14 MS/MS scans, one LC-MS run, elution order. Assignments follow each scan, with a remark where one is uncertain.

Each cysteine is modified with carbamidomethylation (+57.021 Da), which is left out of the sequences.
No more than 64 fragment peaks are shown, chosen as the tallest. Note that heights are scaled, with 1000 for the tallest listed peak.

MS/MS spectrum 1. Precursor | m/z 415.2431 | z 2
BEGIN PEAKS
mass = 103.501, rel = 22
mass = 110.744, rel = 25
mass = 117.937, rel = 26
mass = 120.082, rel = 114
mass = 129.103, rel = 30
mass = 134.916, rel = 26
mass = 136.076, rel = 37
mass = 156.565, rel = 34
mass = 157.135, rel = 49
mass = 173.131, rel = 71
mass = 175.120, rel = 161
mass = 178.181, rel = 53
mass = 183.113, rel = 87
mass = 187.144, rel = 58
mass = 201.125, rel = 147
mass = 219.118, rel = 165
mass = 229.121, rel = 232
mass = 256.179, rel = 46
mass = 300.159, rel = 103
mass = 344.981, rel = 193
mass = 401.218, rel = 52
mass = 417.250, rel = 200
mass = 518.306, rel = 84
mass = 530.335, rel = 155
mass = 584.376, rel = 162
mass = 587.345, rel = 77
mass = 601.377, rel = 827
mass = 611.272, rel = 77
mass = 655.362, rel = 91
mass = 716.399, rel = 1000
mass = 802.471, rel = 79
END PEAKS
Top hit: IDAIIER (0.99)
Peak assignments: 175.120 = y1; 417.250 = y3; 530.335 = y4; 601.377 = y5; 716.399 = y6; 229.121 = b2; 300.159 = b3; 201.125 = a2

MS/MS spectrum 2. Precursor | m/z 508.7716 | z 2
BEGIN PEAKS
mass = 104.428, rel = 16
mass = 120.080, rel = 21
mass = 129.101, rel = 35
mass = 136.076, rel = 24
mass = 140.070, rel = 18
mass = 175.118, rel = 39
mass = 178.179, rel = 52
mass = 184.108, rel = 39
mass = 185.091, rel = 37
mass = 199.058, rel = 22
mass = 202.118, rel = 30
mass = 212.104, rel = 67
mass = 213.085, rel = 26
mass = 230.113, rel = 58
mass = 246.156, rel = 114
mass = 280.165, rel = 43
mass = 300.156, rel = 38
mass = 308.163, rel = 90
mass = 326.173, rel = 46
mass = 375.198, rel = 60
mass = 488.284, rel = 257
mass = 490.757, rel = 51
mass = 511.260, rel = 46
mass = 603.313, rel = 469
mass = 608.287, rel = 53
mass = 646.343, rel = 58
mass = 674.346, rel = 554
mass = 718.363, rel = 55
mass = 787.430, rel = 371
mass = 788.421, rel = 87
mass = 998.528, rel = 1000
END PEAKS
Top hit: QTLADIEAR (0.99)
Peak assignments: 175.118 = y1; 246.156 = y2; 375.198 = y3; 488.284 = y4; 603.313 = y5; 674.346 = y6; 787.430 = y7; 230.113 = b2; 212.104 = b2-H2O; 213.085 = b2-NH3; 326.173 = b3-NH3; 202.118 = a2; 300.156 = LAD internal

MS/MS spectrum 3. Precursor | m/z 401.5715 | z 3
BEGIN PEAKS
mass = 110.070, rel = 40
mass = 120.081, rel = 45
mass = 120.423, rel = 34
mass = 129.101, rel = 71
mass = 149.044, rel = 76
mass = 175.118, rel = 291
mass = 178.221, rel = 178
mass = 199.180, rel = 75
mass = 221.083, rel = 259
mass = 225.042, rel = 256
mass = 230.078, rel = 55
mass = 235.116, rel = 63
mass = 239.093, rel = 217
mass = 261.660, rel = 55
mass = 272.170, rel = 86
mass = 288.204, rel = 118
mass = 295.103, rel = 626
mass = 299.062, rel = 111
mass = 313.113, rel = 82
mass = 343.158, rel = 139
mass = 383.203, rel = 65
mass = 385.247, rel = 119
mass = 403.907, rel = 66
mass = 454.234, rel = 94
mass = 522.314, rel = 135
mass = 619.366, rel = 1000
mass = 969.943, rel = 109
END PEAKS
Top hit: KLDNLPHLPR (0.90)
Peak assignments: 175.118 = y1; 272.170 = y2; 522.314 = y4; 261.660 = y4++; 619.366 = y5; 343.158 = LDN internal; 110.070 = imm H

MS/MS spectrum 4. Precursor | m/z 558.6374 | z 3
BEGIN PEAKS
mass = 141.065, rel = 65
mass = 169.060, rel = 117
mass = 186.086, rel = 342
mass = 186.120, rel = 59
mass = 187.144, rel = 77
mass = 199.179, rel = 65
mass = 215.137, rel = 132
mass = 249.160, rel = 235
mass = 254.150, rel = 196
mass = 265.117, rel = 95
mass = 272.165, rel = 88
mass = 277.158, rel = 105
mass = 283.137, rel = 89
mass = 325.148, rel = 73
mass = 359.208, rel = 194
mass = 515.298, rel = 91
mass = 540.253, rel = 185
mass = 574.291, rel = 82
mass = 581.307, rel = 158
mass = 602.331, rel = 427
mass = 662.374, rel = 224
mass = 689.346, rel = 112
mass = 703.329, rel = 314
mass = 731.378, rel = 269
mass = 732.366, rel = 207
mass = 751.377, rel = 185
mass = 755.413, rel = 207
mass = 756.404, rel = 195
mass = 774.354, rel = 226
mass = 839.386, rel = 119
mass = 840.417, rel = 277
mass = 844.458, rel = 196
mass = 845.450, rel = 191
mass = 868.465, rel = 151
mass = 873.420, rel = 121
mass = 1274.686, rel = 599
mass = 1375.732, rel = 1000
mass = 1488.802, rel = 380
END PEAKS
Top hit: ANITLEEQIHQIHK (0.90)
Peak assignments: 662.374 = y5; 581.307 = y9++; 1274.686 = y10; 1375.732 = y11; 1488.802 = y12; 186.086 = b2; 169.060 = b2-NH3

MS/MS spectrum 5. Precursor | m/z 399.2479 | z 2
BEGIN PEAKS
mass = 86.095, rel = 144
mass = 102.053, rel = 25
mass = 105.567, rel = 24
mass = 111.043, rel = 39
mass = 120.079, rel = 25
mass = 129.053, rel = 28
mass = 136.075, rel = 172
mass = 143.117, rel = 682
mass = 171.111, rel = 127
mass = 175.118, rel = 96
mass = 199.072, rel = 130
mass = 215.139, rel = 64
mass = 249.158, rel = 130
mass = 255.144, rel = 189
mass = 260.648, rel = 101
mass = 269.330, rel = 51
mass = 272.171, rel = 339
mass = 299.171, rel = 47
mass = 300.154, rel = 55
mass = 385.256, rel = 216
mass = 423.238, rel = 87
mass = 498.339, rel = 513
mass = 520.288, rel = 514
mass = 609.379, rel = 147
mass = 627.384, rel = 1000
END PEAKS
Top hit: GLEIIPR (0.99)
Peak assignments: 175.118 = y1; 272.171 = y2; 385.256 = y3; 498.339 = y4; 627.384 = y5; 171.111 = b2; 300.154 = b3; 255.144 = y2-NH3; 609.379 = y5-H2O; 143.117 = a2; 86.095 = imm L/I; 102.053 = imm E

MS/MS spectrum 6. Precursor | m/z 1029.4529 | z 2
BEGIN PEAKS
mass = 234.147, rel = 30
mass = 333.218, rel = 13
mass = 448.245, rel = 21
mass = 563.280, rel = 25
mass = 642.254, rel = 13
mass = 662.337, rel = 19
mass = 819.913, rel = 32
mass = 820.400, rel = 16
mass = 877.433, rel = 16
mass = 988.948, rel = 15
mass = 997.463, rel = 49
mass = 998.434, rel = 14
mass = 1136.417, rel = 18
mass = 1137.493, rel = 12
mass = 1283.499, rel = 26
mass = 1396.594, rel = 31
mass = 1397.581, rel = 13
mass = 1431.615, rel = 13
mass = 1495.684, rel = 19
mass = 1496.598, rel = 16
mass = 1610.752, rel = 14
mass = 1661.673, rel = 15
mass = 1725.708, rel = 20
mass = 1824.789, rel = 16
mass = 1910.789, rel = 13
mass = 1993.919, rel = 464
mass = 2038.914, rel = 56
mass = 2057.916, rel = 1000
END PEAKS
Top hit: (ac)-M(ox)DDSREESQFIVDDVSK (0.90)
Peak assignments: 234.147 = y2; 333.218 = y3; 448.245 = y4; 563.280 = y5; 662.337 = y6; 819.913 = y14++; 877.433 = y15++; 1136.417 = b9; 1283.499 = b10; 642.254 = b10++; 1396.594 = b11; 1495.684 = b12; 1725.708 = b14; 1824.789 = b15; 997.463 = parent-CH4SO++; 2057.916 = parent

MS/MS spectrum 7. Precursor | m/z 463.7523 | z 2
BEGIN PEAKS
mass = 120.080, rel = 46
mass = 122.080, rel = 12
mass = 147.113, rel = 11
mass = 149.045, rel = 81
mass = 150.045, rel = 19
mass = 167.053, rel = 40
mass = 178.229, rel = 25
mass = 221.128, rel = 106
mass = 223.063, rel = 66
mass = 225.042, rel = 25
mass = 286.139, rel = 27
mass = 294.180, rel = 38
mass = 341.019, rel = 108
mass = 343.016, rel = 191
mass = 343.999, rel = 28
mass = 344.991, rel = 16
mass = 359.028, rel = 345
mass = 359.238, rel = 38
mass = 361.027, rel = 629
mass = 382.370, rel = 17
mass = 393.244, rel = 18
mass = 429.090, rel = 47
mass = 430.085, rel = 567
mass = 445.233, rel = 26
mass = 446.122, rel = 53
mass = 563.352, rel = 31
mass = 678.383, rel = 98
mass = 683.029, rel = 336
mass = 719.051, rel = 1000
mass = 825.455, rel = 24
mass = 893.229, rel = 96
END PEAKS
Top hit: TFDGLVFK (0.90)
Peak assignments: 147.113 = y1; 294.180 = y2; 393.244 = y3; 563.352 = y5; 678.383 = y6; 825.455 = y7; 221.128 = a2; 120.080 = imm F

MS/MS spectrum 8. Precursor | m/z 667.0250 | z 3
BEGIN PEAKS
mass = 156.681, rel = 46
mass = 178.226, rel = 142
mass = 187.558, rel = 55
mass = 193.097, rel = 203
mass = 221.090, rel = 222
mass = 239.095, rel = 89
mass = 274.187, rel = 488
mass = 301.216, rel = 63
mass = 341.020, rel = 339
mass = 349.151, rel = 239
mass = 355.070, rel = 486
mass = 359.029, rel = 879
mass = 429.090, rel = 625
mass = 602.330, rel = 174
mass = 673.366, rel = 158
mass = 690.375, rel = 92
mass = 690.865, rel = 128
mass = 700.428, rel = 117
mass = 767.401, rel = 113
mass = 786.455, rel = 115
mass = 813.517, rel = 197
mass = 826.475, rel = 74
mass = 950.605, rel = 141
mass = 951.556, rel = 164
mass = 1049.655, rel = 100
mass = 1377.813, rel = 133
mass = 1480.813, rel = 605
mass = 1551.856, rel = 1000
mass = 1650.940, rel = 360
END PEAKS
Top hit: GYQVATGGTDVHLVLVDVR (0.99)
Peak assignments: 274.187 = y2; 700.428 = y6; 813.517 = y7; 1049.655 = y9; 690.375 = y13++; 1480.813 = y14; 1551.856 = y15; 1650.940 = y16; 221.090 = b2; 349.151 = b3; 193.097 = a2

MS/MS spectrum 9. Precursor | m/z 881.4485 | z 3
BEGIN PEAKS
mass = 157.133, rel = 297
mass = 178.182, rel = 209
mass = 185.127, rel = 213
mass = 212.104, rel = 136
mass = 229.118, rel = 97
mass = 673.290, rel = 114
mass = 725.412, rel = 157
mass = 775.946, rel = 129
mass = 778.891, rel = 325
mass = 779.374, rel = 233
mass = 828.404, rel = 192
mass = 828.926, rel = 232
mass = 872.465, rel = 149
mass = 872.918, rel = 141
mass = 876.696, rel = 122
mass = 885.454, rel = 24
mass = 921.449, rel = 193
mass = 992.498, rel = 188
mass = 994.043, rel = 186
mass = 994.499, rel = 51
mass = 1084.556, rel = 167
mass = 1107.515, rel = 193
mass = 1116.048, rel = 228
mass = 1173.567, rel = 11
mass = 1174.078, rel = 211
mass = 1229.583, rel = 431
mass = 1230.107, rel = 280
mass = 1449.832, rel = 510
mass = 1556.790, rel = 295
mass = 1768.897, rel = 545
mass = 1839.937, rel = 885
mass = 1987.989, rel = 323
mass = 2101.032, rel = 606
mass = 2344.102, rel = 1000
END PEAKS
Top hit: ALLDENFALVGDDGKAENENPGLIK (0.90)
Peak assignments: 1084.556 = y10; 828.404 = y16++; 1768.897 = y17; 1839.937 = y18; 2101.032 = y20; 1229.583 = y23++; 185.127 = b2; 157.133 = a2

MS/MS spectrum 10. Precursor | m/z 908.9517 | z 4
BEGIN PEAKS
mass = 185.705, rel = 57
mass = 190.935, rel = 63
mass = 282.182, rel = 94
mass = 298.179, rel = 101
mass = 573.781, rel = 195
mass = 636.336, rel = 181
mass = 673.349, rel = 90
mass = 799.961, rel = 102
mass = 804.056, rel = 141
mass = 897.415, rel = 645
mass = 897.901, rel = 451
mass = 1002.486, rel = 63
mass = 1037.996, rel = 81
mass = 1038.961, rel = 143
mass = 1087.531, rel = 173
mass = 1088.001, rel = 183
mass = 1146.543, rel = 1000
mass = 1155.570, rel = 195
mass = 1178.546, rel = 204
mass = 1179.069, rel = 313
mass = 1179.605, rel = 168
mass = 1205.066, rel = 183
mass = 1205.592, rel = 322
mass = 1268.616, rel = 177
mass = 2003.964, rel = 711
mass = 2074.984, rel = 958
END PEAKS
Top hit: AELELAHQYHTDGEQAPIAVLSIPSYYPASAYK (0.60)
Peak assignments: 636.336 = y6; 1146.543 = y10; 573.781 = y10++; 897.415 = b16++; 2003.964 = b18; 1002.486 = b18++; 2074.984 = b19; 1037.996 = b19++; 1087.531 = b20++; 1179.069 = b22-NH3++; 282.182 = API internal

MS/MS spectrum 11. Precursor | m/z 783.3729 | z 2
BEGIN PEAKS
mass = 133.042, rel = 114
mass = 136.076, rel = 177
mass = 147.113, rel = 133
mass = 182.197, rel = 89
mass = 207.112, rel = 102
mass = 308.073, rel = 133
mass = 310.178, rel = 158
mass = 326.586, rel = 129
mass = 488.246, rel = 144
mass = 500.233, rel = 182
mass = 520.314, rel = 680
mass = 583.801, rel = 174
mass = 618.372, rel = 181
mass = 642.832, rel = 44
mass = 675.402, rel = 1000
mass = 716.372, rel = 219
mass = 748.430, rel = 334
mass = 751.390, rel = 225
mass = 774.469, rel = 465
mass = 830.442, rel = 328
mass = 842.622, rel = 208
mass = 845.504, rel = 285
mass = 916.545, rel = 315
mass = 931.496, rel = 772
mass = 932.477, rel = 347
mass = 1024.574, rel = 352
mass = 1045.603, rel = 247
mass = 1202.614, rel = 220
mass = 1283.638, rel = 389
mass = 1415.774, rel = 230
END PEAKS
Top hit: SFCM(ox)YILDPIYK (0.90)
Peak assignments: 147.113 = y1; 310.178 = y2; 520.314 = y4; 748.430 = y6; 1024.574 = y8; 207.112 = a2; 133.042 = imm C(cam); 136.076 = imm Y

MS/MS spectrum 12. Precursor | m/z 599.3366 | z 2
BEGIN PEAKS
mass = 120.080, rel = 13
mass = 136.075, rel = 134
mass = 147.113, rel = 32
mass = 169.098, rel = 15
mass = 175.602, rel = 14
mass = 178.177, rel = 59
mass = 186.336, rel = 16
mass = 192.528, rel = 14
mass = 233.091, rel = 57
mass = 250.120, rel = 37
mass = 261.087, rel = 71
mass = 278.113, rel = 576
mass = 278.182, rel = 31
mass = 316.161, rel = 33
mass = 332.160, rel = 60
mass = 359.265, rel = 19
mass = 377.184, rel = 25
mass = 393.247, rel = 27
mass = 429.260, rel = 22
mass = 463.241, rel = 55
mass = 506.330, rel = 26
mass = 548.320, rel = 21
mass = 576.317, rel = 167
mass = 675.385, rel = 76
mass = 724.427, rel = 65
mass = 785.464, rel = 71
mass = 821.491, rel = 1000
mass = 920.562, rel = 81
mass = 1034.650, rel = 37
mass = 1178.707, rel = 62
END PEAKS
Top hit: YNVPAFFLVK (0.99)
Peak assignments: 147.113 = y1; 359.265 = y3; 506.330 = y4; 821.491 = y7; 920.562 = y8; 278.113 = b2; 377.184 = b3; 261.087 = b2-NH3; 250.120 = a2; 169.098 = PA internal; 576.317 = PAFFL internal; 675.385 = PAFFLV internal; 120.080 = imm F; 136.075 = imm Y

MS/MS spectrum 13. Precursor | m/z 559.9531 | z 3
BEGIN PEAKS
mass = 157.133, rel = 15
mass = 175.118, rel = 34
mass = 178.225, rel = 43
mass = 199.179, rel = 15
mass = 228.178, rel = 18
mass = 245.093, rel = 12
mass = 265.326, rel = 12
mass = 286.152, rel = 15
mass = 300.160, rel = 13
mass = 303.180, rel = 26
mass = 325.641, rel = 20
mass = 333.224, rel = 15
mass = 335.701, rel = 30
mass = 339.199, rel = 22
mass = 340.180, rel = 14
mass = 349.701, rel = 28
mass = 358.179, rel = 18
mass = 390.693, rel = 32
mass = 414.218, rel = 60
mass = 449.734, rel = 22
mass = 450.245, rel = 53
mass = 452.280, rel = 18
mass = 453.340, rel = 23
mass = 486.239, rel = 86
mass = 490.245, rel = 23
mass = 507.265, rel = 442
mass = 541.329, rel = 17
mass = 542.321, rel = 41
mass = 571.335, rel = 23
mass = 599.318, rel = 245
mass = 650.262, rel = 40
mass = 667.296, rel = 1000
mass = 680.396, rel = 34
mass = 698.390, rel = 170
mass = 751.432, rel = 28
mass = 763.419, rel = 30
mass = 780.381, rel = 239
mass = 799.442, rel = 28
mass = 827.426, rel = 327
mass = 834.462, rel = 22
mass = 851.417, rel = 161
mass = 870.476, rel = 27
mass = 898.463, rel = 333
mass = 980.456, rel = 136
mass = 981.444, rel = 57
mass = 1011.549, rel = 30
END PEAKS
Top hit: M(ox)PLQLVEALCGFQR (0.99)
Peak assignments: 175.118 = y1; 303.180 = y2; 450.245 = y3; 507.265 = y4; 667.296 = y5; 780.381 = y6; 390.693 = y6++; 851.417 = y7; 980.456 = y8; 245.093 = b2; 358.179 = b3; 486.239 = b4; 599.318 = b5; 698.390 = b6; 827.426 = b7; 898.463 = b8; 1011.549 = b9; 286.152 = y2-NH3; 490.245 = y4-NH3; 650.262 = y5-NH3; 325.641 = y5-NH3++; 870.476 = a8; 339.199 = PLQ internal; 680.396 = PLQLVE internal

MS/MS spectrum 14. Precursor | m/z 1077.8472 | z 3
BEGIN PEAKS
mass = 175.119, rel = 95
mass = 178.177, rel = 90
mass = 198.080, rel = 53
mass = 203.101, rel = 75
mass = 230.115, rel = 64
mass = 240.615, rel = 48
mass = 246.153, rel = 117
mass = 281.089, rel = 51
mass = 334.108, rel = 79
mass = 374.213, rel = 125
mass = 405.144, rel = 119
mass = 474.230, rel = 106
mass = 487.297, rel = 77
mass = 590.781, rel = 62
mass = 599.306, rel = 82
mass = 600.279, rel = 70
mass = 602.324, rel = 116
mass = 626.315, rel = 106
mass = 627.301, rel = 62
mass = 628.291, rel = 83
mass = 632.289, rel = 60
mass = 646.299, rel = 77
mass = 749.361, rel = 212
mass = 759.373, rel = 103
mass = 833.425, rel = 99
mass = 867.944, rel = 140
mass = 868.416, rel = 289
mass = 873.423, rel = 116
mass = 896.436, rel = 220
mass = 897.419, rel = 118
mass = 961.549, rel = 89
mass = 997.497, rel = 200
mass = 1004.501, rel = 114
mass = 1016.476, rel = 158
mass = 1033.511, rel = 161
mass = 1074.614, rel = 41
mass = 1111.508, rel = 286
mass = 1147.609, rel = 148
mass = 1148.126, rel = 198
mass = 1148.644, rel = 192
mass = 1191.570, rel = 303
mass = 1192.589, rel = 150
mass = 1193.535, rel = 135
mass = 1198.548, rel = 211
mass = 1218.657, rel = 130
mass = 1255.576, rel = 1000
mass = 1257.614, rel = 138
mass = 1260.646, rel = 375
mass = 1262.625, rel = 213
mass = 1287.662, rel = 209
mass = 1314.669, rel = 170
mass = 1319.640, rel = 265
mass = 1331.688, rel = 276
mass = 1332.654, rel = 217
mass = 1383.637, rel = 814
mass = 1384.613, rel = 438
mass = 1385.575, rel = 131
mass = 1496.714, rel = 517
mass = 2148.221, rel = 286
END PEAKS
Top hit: QTPFGLNQFGGLAGM(ox)EALGAGSNTFM(ox)DLQAR (0.99)
Peak assignments: 175.119 = y1; 246.153 = y2; 374.213 = y3; 487.297 = y4; 602.324 = y5; 749.361 = y6; 896.436 = y7; 1111.508 = y9; 1198.548 = y10; 1255.576 = y11; 628.291 = y11++; 1383.637 = y13; 1496.714 = y14; 230.115 = b2; 474.230 = b4; 1033.511 = b9; 1260.646 = b12; 1331.688 = b13; 590.781 = y10-H2O++; 1191.570 = y11-CH4SO; 1319.640 = y13-CH4SO; 627.301 = b6-NH3; 868.416 = b8-H2O; 1016.476 = b9-NH3; 1314.669 = b13-NH3; 334.108 = GM(ox)E internal; 405.144 = AGM(ox)E internal

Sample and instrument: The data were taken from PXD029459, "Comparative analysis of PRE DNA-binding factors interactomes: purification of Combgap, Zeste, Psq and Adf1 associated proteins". Sampled organism(s): Drosophila melanogaster. Sample conditions: strain: S2 cells; material: nuclear extract; extract: immunoprecipitation eluate. Cleavage enzyme: trypsin. Tandem mass spectra were obtained on Orbitrap Fusion Lumos.